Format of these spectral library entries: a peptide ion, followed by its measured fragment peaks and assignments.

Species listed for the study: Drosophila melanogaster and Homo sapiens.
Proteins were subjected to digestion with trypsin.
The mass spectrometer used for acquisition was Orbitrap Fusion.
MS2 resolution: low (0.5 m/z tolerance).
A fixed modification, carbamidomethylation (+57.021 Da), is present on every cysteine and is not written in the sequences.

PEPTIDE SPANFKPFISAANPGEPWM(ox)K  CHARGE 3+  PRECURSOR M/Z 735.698
-----
120.1[72%] = immonium F
129.1[54%] = y1-18
136.1[75%]
147.1[24%] = y1
157.1[21%] = a2
159.0[27%] = immonium W
175.1[35%]
183.1[21%]
185.1[31%] = b2
193.1[85%]
199.1[41%]
201.1[24%]
216.1[24%]
217.1[19%]
221.1[57%]
227.1[29%]
245.1[20%]
276.1[25%] = y2-18
283.2[20%]
284.0[22%]
322.1[20%]
345.1[19%]
355.1[19%]
357.2[20%]
358.2[24%]
363.2[21%]
370.2[20%] = b4
398.3[21%]
421.2[33%]
422.2[23%]
430.7[83%] = y7^2
486.2[40%]
487.3[23%]
488.2[19%]
504.2[34%]
510.2[22%]
513.1[27%]
517.2[22%] = b5
527.2[25%]
545.3[28%] = b10^2
558.2[19%]
568.2[60%]
569.3[23%]
576.1[26%]
577.2[48%] = y4
619.3[23%]
645.1[25%]
650.3[21%]
651.3[51%]
683.2[31%]
685.4[19%]
699.2[24%]
702.3[25%]
704.4[24%]
705.3[35%]
714.3[100%]
715.2[76%]
716.1[41%]
727.4[21%]
742.2[27%]
763.2[29%] = y6
791.3[21%]
796.3[42%]
797.4[24%]
814.3[34%]
842.4[25%] = y7-18
845.5[22%]
850.3[30%]
851.5[28%]
855.4[24%]
860.3[65%] = y7
861.3[24%] = y7 M+1
875.4[25%]
878.4[38%]
879.3[19%]
881.6[25%]
889.4[27%] = b8
890.6[19%] = b8 M+1
894.3[49%]
895.4[22%]
899.2[25%]
903.7[23%]
904.4[83%]
910.3[21%]
927.5[22%]
928.4[36%]
929.4[21%]
940.1[19%]
941.1[25%]
942.3[71%]
956.4[20%] = b18^2 or y8-18
974.4[24%] = y8
985.5[23%] = b9-17
992.3[28%]
993.4[19%]
1000.9[20%]
1002.4[34%]
1009.1[21%]
1057.3[26%]
1121.4[21%]
-----
Chance of being right: 0.99